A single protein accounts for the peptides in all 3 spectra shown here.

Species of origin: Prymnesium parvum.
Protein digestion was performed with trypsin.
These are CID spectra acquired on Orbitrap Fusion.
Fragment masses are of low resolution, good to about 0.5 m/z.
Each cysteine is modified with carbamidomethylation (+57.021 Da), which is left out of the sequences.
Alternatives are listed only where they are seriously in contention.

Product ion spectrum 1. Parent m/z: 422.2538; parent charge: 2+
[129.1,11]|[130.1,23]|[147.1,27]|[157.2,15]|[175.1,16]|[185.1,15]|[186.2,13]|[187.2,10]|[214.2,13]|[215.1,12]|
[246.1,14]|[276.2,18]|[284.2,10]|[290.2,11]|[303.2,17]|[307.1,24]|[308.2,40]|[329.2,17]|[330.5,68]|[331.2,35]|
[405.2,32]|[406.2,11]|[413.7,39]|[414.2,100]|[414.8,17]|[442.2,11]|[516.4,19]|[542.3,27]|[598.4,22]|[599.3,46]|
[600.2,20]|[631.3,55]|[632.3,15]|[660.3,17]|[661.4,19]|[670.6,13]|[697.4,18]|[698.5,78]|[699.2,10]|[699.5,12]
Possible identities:
1) RGDIVGVK (0.99)
Peak identities: 129.1 (a1 or y1-H2O) | 130.1 (y1-NH3) | 147.1 (y1) | 214.2 (b2) | 246.1 (y2) | 303.2 (y3) | 329.2 (b3) | 413.7 (prec-H2O²⁺) | 442.2 (b4) | 598.4 (b6) | 697.4 (b7)

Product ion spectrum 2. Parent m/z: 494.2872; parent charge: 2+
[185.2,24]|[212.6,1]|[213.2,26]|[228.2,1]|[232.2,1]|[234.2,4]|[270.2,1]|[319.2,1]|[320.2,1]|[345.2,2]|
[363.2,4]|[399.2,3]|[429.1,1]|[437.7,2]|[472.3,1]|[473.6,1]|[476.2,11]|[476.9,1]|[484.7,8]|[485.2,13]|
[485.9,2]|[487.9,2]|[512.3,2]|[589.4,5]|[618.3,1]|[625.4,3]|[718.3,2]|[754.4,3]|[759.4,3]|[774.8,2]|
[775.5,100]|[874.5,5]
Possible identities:
1) LVGELLESK (0.99)
Peak identities: 185.2 (a2) | 213.2 (b2) | 234.2 (y2) | 363.2 (y3) | 399.2 (b4) | 476.2 (y4) | 485.2 (prec-H2O²⁺) | 512.3 (b5) | 589.4 (y5) | 625.4 (b6) | 754.4 (b7) | 775.5 (y7) | 874.5 (y8)

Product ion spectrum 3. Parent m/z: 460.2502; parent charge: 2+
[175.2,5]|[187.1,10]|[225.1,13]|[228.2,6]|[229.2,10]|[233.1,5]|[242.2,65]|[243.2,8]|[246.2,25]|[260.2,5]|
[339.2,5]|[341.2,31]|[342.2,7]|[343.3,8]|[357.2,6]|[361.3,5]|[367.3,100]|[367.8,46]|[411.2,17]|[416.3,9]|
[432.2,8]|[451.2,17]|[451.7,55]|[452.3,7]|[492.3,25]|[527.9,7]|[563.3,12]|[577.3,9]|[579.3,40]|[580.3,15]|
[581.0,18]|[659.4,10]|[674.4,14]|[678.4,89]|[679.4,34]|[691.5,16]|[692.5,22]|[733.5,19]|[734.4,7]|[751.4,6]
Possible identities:
1) LQVFADAR (0.99)
Peak identities: 175.2 (y1) | 225.1 (b2-NH3) | 228.2 (y2-H2O) | 229.2 (y2-NH3) | 242.2 (b2) | 246.2 (y2) | 341.2 (b3) | 343.3 (y3-H2O) | 361.3 (y3) | 432.2 (y4) | 451.7 (prec-H2O²⁺) | 579.3 (y5) | 580.3 (y5 M+1) | 674.4 (b6) | 678.4 (y6) | 679.4 (y6 M+1)

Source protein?
Lysine--tRNA ligase (AB1Y20_018299, A0AB34JPL7).

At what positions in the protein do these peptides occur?
LQVFADAR (229-236), RGDIVGVK (262-269), LVGELLESK (531-539).

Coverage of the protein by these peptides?
25 out of 661 residues (4%).